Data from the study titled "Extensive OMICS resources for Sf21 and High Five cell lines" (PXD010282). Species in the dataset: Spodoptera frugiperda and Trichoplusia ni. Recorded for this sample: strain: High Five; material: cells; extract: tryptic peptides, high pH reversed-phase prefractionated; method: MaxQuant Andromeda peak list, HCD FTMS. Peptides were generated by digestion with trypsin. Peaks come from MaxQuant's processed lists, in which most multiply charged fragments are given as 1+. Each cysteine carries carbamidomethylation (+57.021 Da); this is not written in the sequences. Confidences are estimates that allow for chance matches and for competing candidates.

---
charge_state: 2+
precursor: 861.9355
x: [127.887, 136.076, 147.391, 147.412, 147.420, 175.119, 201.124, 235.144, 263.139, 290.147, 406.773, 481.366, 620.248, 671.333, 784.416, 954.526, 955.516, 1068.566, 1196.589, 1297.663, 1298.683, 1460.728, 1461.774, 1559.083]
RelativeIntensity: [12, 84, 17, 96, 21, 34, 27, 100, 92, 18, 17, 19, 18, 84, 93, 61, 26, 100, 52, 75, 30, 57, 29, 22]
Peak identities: y(1) +R (175.119); y(2) +D (290.147); y(5) +HML (671.333); y(6) +L (784.416); y(8) +GI (954.526); y(9) +N (1068.566); y(11) +TQ (1297.663); y(12) +Y (1460.728); b(2) +VY (263.139); a(2) (235.144); imm. Y (136.076)
Hits: {"VYYTQNGILHMLDR": "near certain"}
Modifications: none
Elemental formula: C77H119N21O22S
Explained intensity: 67%
Bond coverage: 8 of 13
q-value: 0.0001
Order not shown by the fragments: V1-Y2, T4-Q5, G7-I8, H10-L12